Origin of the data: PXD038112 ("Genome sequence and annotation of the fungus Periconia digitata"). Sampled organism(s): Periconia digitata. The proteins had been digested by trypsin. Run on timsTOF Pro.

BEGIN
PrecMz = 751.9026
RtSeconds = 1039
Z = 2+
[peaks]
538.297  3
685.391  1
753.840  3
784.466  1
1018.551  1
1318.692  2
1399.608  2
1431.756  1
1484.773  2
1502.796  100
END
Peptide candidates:
#1 ALQDGPHVVVGTPGR	90%
Modifications: none
Precursor mass error: -6.3 ppm
Intensity explained: 94%
Bonds covered: 6 of 14
Measured neutral mass: 1501.791 Da
Explained peaks:
685.391 y7
784.466 y8
1018.551 y10
538.297 y11 2+
1318.692 y13
1431.756 y14
1502.796 precursor